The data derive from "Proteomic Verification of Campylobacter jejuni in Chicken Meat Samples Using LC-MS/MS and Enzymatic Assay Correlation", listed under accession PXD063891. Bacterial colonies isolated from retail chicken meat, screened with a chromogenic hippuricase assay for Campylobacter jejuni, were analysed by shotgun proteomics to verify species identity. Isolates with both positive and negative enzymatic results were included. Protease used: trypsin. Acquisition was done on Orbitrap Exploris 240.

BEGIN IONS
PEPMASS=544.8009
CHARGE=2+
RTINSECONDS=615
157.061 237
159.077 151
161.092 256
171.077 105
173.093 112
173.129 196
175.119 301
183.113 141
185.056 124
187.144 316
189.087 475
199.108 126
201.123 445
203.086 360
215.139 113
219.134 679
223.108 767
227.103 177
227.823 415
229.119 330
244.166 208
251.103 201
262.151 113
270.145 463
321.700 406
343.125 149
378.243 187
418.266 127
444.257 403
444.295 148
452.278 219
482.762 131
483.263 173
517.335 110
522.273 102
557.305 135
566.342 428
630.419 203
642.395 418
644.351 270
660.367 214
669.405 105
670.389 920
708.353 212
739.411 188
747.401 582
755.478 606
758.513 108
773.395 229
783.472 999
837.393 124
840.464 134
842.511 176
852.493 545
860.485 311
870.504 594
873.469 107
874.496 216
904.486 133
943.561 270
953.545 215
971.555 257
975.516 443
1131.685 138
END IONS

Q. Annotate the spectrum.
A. 175.12 y1, 201.12 a2, 229.12 b2, 444.30 y4, 660.37 y6, 747.40 y7, 860.49 y8, 975.52 y9

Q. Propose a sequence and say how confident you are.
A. {"IDLSTDVVAR": "99%"}

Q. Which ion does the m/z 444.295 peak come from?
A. m/z: 444.295 | Ion: y4 | Description: the last 4 residues (VVAR), charge 1+

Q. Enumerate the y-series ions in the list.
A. y1, y4, y6, y7, y8 and y9.

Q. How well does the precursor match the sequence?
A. Referenced to the computed m/z of 544.8009, the error is -0.1 ppm.

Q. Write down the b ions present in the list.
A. b2.